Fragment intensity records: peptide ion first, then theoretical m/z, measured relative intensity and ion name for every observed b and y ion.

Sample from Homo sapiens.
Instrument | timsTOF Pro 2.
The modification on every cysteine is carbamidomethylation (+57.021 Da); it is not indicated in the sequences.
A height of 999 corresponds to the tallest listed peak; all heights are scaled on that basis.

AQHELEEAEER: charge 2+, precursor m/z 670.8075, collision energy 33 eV
304.162 / 611 = y2; 337.162 / 611 = b3; 433.204 / 388 = y3; 466.204 / 619 = b4; 504.241 / 455 = y4; 579.289 / 790 = b5; 633.284 / 365 = y5; 708.331 / 418 = b6; 762.326 / 999 = y6; 837.374 / 82 = b7
875.411 / 679 = y7; 908.411 / 395 = b8; 1004.453 / 693 = y8; 1037.453 / 410 = b9; 1141.512 / 440 = y9; 1166.496 / 418 = b10

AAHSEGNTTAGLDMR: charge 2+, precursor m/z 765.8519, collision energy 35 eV
280.140 / 525 = b3; 306.159 / 993 = y2; 367.172 / 653 = b4; 421.186 / 393 = y3; 496.215 / 999 = b5; 534.270 / 808 = y4; 553.237 / 277 = b6; 591.292 / 618 = y5; 662.329 / 710 = y6; 667.279 / 606 = b7
763.377 / 491 = y7; 768.327 / 578 = b8; 864.424 / 445 = y8; 869.375 / 323 = b9; 940.412 / 283 = b10; 978.467 / 237 = y9; 997.433 / 243 = b11; 1035.489 / 514 = y10; 1110.517 / 237 = b12; 1164.531 / 497 = y11
1225.544 / 266 = b13; 1251.563 / 583 = y12; 1356.585 / 393 = b14; 1388.622 / 58 = y13

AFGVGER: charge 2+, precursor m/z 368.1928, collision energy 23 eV
219.113 / 168 = b2; 276.134 / 141 = b3; 304.162 / 117 = y2; 361.183 / 230 = y3; 375.203 / 84 = b4; 460.251 / 128 = y4; 517.273 / 999 = y5

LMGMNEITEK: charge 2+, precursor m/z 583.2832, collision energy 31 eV
245.132 / 156 = b2; 276.155 / 95 = y2; 302.153 / 53 = b3; 377.203 / 267 = y3; 490.287 / 86 = y4; 619.330 / 158 = y5; 676.279 / 88 = b6; 733.373 / 176 = y6; 864.413 / 109 = y7; 921.435 / 999 = y8
1052.475 / 249 = y9

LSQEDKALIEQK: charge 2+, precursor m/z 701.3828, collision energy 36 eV
404.214 / 349 = y3; 573.251 / 999 = b5; 630.382 / 377 = y5; 701.419 / 217 = y6; 772.384 / 565 = b7; 829.514 / 547 = y7; 885.468 / 368 = b8; 1073.584 / 443 = y9; 1255.653 / 584 = b11

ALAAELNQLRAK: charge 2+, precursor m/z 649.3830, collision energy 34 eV
218.150 / 905 = y2; 256.166 / 395 = b3; 327.203 / 281 = b4; 374.251 / 947 = y3; 456.245 / 104 = b5; 487.335 / 770 = y4; 615.394 / 520 = y5; 729.437 / 999 = y6; 842.521 / 333 = y7; 924.515 / 302 = b9
971.563 / 520 = y8; 1042.600 / 687 = y9; 1080.616 / 270 = b10; 1113.637 / 479 = y10

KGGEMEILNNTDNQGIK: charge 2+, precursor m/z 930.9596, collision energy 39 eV
445.277 / 391 = y4; 559.320 / 999 = y5; 632.271 / 159 = b6; 674.347 / 507 = y6; 858.439 / 724 = b8; 889.437 / 825 = y8; 972.482 / 159 = b9; 1003.480 / 753 = y9; 1116.564 / 420 = y10; 1302.599 / 145 = b12

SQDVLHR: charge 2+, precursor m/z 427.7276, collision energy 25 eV
312.178 / 316 = y2; 331.125 / 528 = b3; 425.262 / 999 = y3; 430.193 / 186 = b4; 524.330 / 601 = y4; 639.357 / 990 = y5; 680.336 / 290 = b6; 767.416 / 190 = y6

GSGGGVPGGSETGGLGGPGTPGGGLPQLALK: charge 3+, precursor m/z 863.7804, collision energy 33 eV
391.760 / 378 = y7^2; 415.194 / 590 = b6; 444.318 / 519 = y4; 512.246 / 307 = b7; 525.819 / 999 = y11^2; 576.343 / 197 = y12^2; 653.380 / 551 = y14^2; 669.429 / 535 = y6; 681.891 / 472 = y15^2; 710.401 / 582 = y16^2
839.535 / 322 = y8; 842.364 / 440 = b11; 953.578 / 189 = y10; 982.526 / 440 = y22^2; 1000.433 / 346 = b13; 1050.631 / 763 = y11; 1088.074 / 582 = y25^2; 1151.678 / 94 = y12; 1284.582 / 291 = b17; 1539.703 / 94 = b20

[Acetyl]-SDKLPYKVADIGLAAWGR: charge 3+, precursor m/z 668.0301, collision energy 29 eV
486.256 / 999 = b4; 487.271 / 694 = b8^2; 489.257 / 168 = y4; 560.294 / 343 = y5; 628.859 / 557 = y12^2; 636.845 / 480 = b11^2; 665.356 / 427 = b12^2; 673.378 / 778 = y6; 730.399 / 336 = y7; 792.935 / 915 = b15^2
815.459 / 214 = y15^2; 843.484 / 290 = y8; 885.975 / 183 = b16^2; 937.020 / 420 = y17^2; 958.510 / 336 = y9; 1159.599 / 191 = b10

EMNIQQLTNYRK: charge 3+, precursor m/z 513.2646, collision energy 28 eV
261.090 / 336 = b2; 303.214 / 482 = y2; 375.133 / 86 = b3; 397.730 / 663 = y6^2; 461.759 / 500 = y7^2; 466.277 / 879 = y3; 488.217 / 181 = b4; 525.788 / 732 = y8^2; 580.320 / 568 = y4; 582.330 / 500 = y9^2
616.276 / 413 = b5; 639.352 / 612 = y10^2; 681.368 / 879 = y5; 696.340 / 663 = b11^2; 704.872 / 620 = y11^2; 744.334 / 861 = b6; 794.452 / 456 = y6; 857.419 / 431 = b7; 922.510 / 999 = y7; 1050.569 / 973 = y8

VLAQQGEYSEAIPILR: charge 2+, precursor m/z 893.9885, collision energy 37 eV
213.160 / 300 = b2; 288.203 / 128 = y2; 401.287 / 347 = y3; 412.255 / 224 = b4; 498.340 / 999 = y4; 540.314 / 285 = b5; 597.336 / 219 = b6; 611.424 / 428 = y5; 682.461 / 176 = y6; 726.378 / 485 = b7
811.504 / 252 = y7; 889.441 / 304 = b8; 898.536 / 566 = y8; 976.473 / 114 = b9; 1061.599 / 176 = y9; 1105.516 / 205 = b10; 1190.642 / 119 = y10; 1247.663 / 181 = y11; 1289.637 / 124 = b12; 1375.722 / 138 = y12
1386.690 / 105 = b13; 1503.780 / 195 = y13; 1574.817 / 52 = y14

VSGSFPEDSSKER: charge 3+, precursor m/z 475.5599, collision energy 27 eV
304.162 / 135 = y2; 361.177 / 164 = y6^2; 432.257 / 140 = y3; 474.225 / 772 = y8^2; 478.230 / 72 = b5; 519.289 / 174 = y4; 547.759 / 399 = y9^2; 591.275 / 355 = y10^2; 606.321 / 330 = y5; 619.786 / 639 = y11^2
663.302 / 716 = y12^2; 704.325 / 100 = b7; 721.348 / 332 = y6; 819.352 / 74 = b8; 850.390 / 291 = y7; 947.443 / 999 = y8; 1094.511 / 133 = y9; 1181.543 / 97 = y10

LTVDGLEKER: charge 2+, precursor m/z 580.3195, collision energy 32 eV
429.234 / 218 = b4; 432.257 / 121 = y3; 486.256 / 129 = b5; 561.299 / 271 = y4; 674.383 / 60 = y5; 731.405 / 326 = y6; 846.432 / 999 = y7; 856.477 / 92 = b8; 945.500 / 397 = y8; 985.520 / 189 = b9
1046.548 / 60 = y9